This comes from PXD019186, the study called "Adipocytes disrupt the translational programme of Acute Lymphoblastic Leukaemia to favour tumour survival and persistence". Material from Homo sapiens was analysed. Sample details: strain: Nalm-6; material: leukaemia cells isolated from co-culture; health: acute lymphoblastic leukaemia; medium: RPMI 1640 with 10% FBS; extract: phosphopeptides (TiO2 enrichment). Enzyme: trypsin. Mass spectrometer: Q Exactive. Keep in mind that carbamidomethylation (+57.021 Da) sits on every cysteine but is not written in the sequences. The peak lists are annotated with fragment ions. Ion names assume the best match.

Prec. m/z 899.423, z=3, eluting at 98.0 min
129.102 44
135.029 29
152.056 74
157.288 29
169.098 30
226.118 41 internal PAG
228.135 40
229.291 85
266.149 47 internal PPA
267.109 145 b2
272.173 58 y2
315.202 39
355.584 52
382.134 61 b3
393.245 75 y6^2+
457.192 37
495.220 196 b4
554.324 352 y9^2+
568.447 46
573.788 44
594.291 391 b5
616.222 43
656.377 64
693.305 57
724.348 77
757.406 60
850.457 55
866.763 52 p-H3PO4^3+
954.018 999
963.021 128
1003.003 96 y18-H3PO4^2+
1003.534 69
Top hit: HEDLVPPAGS(ph)PELS(ph)PPQPLFRPR
Confidence in the match: 90%
Mods: phosphorylation on S10 and phosphorylation on S14 | Theoretical neutral mass: 2695.2561 Da | Backbone bonds with an ion: 7 of 22 | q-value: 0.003 | Protein's organism: Homo sapiens | Precursor neutral mass: 2695.247 Da | Residues whose order the peaks leave open: H1-E2, P6-S14, P15-Q17, P18-R21, P22-R23